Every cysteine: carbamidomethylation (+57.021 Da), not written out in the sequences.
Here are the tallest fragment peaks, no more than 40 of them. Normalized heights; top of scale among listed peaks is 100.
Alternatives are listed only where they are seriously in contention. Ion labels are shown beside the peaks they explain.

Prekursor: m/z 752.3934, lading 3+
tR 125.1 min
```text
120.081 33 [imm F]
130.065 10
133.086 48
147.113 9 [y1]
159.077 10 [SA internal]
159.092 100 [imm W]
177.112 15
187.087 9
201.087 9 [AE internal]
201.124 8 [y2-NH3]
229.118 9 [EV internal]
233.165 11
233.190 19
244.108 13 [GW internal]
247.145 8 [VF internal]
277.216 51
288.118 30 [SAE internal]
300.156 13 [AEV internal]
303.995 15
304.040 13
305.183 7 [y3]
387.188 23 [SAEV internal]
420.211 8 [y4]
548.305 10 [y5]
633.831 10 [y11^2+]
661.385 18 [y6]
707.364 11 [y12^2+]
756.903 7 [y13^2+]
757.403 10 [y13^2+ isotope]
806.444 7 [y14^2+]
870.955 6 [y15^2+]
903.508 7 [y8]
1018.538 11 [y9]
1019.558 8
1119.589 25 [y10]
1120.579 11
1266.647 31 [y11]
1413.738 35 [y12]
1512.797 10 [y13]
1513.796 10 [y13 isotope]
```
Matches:
* LGWSAEVVFFTDEILKDSAK (99%)
Elemental formula: C105H159N23O32
Share of listed intensity explained: 70%
Bonds covered: 13 of 19
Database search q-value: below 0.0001
Residues the ladder does not order: L1-A5, E13-I14, S18-A19

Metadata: Biological source: Helicobacter cinaedi CCUG 18818 = ATCC BAA-847. Sample conditions: strain: ATCC BAA-847. Enzyme used for proteolysis: trypsin. Note that the instrument was Q Exactive HF.